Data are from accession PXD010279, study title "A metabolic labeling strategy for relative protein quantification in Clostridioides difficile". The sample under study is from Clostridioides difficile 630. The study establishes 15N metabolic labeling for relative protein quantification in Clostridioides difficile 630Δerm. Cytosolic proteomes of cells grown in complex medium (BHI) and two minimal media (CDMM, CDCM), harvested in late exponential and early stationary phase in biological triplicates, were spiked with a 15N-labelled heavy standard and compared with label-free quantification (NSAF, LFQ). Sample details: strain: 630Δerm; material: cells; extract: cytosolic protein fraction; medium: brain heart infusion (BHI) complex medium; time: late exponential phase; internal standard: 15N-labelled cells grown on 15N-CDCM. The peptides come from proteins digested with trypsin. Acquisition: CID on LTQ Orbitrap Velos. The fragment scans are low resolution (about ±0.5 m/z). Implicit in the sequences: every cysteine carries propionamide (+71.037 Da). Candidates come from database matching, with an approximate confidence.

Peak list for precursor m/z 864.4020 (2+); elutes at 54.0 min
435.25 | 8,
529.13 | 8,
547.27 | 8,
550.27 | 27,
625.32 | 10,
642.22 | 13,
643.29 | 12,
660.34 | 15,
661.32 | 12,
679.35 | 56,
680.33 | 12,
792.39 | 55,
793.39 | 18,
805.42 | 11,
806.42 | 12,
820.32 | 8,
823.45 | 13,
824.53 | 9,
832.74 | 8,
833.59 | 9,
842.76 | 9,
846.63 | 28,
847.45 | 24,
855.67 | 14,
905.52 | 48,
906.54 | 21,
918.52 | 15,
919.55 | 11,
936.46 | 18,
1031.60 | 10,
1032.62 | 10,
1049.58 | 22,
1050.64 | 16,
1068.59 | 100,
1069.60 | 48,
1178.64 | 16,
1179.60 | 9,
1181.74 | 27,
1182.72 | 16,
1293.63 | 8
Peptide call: SESNEIYLLEDSNSK [very high, 99%]
Modifications: none; Formula: C72H114N18O31; Theoretical neutral mass: 1726.7897 Da; Precursor mass error: -0.2 ppm; Explained intensity: 82%; Bonds covered: 7 of 14; Organism: Clostridioides difficile; Neutral mass: 1726.789 Da; Order not fixed by the main ion series: S1-E5, S12-K15
Marked peaks:
y9: 1068.59
y6: 679.35
y7: 792.39
y8: 905.52
y9 iso1: 1069.60
y10: 1181.74
y5: 550.27
b9: 1049.58
y8 iso1: 906.54
b8: 936.46
y7 iso1: 793.39
b10: 1178.64
b9 iso1: 1050.64
y10 iso1: 1182.72
b6: 660.34
b8-H2O: 918.52
parent-H2O 2+: 855.67
b7: 823.45
y6 iso1: 680.33
b7-NH3: 806.42
b7-H2O: 805.42
b8-H2O iso1: 919.55
b9-NH3: 1032.62
b9-H2O: 1031.60
b10 iso1: 1179.60
b7 iso1: 824.53
b5: 547.27
b5-H2O: 529.13
y4: 435.25